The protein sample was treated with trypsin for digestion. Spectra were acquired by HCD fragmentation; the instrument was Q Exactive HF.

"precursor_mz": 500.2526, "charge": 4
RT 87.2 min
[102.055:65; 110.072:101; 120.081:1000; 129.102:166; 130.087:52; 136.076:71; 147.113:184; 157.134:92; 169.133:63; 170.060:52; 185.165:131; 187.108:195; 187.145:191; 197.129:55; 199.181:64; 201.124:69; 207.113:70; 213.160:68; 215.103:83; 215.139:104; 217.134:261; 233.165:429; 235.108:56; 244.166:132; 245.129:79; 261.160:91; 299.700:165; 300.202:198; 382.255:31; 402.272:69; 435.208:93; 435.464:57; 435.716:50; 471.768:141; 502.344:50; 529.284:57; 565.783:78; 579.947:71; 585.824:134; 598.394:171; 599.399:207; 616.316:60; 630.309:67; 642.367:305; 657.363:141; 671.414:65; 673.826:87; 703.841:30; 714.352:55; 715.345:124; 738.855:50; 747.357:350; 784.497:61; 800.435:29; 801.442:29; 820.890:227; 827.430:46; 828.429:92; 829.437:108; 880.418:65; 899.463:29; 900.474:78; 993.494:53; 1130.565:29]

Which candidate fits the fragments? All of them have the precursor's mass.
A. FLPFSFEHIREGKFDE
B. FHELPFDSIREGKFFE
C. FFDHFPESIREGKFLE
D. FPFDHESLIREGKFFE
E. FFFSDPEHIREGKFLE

A, i.e. FLPFSFEHIREGKFDE.

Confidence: 0.99
Annotated peaks: imm(E) 102.055 | imm(H) 110.072 | imm(F) 120.081 | a2 233.165 | b2 261.160 | y9++ 565.783 | y14+++ 579.947 | y10++ 630.309 | y11++ 703.841 | y12++ 747.357 | y13++ 820.890 | y7 880.418 | y8 993.494 | y9 1130.565